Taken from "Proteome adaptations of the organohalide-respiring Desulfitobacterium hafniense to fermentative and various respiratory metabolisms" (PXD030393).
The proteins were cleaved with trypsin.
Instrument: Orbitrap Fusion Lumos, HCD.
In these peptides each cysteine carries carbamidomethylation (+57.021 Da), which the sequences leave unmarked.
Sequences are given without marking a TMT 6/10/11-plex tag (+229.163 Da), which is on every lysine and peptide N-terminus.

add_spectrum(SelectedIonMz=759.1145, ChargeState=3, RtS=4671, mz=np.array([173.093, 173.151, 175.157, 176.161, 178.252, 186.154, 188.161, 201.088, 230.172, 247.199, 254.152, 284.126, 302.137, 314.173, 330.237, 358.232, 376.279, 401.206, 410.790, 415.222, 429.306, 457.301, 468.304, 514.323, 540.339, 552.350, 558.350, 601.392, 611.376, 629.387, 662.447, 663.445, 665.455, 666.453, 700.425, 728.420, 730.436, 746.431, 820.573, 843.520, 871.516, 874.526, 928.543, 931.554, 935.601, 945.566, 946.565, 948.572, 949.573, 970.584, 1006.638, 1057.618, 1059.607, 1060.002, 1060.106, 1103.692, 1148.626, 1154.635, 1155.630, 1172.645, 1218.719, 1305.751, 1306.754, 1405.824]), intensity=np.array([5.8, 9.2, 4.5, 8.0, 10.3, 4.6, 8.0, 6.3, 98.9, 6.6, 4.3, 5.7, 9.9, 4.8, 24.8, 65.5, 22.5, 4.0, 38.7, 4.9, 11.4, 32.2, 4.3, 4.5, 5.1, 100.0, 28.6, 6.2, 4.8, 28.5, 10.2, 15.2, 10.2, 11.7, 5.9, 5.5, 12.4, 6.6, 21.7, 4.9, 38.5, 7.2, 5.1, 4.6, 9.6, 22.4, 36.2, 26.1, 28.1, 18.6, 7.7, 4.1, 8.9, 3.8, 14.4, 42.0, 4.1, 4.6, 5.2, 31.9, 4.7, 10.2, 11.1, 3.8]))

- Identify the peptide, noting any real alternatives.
  QVTAELVSDPADSKK 99%

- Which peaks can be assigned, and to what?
  y1 +K at 376.279, y3 +SK at 820.573, y3^2+ at 410.790, y4 +D at 935.601, y4^2+ at 468.304, y5 +A at 1006.638, y6 +P at 1103.692, y6^2+ at 552.350, y7 +D at 1218.719, y8 +S at 1305.751, b1 +Q at 358.232, b2 +V at 457.301, b3 +T at 558.350, b4 +A at 629.387, b6 +EL at 871.516, b7 +V at 970.584, b8 +S at 1057.618, b9 +D at 1172.645, b3-18 at 540.339, b4-18 at 611.376, b9-18 at 1154.635, b9-17 at 1155.630, a1 at 330.237, a2 at 429.306, a4 at 601.392, a6 at 843.520, int. TA at 173.093, int. AE at 201.088, int. DPA at 284.126, int. TAE at 302.137, int. AEL at 314.173, int. VTAE at 401.206, int. TAEL at 415.222, int. PADSK at 728.420, intact tag at 230.172, y8 13C at 1306.754

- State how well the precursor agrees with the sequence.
  theoretical_mz=759.1086; error=+7.8 ppm.

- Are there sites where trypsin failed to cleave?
  Yes; the enzyme missed 1, after K14.